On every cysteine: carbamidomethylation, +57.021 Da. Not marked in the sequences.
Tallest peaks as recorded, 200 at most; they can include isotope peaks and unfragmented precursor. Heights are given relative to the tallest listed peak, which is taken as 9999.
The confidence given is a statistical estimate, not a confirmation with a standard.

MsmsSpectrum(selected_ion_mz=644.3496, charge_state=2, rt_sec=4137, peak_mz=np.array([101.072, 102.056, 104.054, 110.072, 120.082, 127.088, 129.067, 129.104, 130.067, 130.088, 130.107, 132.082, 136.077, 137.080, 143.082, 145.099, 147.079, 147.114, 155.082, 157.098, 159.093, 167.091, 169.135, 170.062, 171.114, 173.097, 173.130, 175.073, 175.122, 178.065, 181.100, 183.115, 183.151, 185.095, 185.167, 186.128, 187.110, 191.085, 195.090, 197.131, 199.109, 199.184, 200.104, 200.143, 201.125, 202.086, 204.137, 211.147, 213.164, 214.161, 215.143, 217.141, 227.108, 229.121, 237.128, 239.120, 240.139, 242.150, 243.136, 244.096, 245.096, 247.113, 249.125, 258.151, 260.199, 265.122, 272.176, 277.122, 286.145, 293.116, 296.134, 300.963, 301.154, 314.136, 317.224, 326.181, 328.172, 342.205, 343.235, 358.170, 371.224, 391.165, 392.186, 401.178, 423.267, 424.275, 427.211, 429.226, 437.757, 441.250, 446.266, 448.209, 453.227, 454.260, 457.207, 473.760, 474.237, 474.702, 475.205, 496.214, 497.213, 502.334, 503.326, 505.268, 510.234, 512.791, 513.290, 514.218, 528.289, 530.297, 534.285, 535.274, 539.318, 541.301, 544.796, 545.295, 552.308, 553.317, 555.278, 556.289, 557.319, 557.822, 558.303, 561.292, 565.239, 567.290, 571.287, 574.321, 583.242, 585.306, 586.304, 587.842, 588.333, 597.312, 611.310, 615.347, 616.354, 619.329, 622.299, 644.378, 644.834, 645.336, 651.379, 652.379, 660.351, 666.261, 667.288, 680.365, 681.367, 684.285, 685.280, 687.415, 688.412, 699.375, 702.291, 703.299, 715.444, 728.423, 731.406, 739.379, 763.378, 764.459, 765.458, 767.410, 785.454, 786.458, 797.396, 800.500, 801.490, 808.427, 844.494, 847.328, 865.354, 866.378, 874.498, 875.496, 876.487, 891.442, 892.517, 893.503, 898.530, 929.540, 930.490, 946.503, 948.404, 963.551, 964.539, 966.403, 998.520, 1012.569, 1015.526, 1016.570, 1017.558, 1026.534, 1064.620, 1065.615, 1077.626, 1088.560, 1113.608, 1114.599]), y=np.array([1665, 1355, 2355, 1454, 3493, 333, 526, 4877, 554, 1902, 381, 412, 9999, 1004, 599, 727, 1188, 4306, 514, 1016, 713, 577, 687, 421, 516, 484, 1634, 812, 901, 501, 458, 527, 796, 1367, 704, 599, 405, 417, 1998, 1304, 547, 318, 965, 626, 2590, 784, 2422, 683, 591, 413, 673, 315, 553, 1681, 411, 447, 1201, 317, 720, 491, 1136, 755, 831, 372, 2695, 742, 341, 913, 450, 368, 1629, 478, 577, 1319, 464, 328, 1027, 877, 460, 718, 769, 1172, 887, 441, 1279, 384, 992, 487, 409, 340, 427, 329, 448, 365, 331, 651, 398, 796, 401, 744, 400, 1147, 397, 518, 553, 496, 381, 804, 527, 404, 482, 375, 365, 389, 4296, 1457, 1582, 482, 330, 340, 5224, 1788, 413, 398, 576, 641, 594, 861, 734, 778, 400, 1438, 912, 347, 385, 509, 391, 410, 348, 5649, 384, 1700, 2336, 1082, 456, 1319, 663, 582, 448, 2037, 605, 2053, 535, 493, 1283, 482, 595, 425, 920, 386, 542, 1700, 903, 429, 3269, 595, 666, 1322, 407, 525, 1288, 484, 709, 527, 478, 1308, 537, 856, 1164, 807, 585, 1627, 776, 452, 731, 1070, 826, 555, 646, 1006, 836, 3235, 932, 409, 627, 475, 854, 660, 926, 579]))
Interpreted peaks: 147.114 -> y(1), 204.137 -> y(2), 317.224 -> y(3), 446.266 -> y(4), 574.321 -> y(5), 687.415 -> y(6), 800.500 -> y(7), 929.540 -> y(8), 1016.570 -> y(9), 1113.608 -> y(10), 557.319 -> y(10)(2+), 175.073 -> b(2), 129.104 -> y(1)-H2O, 130.088 -> y(1)-NH3, 186.128 -> y(2)-H2O, 187.110 -> y(2)-NH3, 147.079 -> a(2), 101.072 -> Imm-Q, 102.056 -> Imm-E, 130.107 -> y(1)-H2O 13C, 557.822 -> y(10)(2+) 13C, 688.412 -> y(6) 13C
Suggested sequence: SSPSEILQELGK (0.99)
Elemental formula: C55H94N14O21; Precursor mass error: +10.0 ppm; Protein match: Glutaminase kidney isoform, mitochondrial (GLS, O94925); Residues: 74-85; Protein's organism: Homo sapiens; Precursor neutral mass: 1286.685 Da; Termini: one end was not made by the enzyme

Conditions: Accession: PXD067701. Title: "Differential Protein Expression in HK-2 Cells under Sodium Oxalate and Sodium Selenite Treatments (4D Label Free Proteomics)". Sample from Homo sapiens. The sample: strain: HK-2; material: cells; treatment: sodium oxalate. The protease here was trypsin. The measurements used Q Exactive as the mass spectrometer and HCD for fragmentation.